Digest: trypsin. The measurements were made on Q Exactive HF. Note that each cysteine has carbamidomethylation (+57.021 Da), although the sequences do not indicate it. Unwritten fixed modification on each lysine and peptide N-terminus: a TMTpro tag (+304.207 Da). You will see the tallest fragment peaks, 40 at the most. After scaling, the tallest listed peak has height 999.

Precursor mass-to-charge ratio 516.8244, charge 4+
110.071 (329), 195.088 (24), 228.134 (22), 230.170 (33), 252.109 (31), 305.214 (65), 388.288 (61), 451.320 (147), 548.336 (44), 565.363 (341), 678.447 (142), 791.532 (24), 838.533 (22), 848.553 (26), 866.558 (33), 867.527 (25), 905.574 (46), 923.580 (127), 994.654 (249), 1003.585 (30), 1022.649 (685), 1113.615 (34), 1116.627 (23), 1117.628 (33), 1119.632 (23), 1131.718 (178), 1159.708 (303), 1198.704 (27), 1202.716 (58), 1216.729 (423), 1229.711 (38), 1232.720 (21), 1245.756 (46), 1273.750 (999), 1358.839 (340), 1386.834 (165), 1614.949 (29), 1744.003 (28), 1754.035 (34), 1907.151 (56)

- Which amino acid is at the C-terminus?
  That is lysine (K).

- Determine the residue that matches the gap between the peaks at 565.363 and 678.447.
  That is a gap of 113.084, so it matches leucine or isoleucine (L/I) (residue mass 113.084).

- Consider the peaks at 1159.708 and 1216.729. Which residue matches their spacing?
  A gap of 57.021 fits glycine (G), residue mass 57.021.

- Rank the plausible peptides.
  KEGVHGGLINK
Certainty: confident

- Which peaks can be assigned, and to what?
  451.320 is y1 | 565.363 is y2 | 678.447 is y3 | 791.532 is y4 | 848.553 is y5 | 905.574 is y6 | 866.558 is b2 | 923.580 is b3 | 1022.649 is b4 | 1159.708 is b5 | 1216.729 is b6 | 1273.750 is b7 | 1386.834 is b8 | 548.336 is y2-NH3 | 994.654 is a4 | 1131.718 is a5 | 1245.756 is a7 | 1358.839 is a8 | 195.088 is internal HG | 228.134 is internal IN | 252.109 is internal HGG | 110.071 is immonium H | 305.214 is whole tag

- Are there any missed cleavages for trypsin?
  The missed-cleavage count is 1, with no cut after K1.

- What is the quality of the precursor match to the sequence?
  Expected m/z 516.8241; deviation +0.6 ppm.

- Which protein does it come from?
  Profilin-1 (Pfn1, P62963), residues 116 to 126.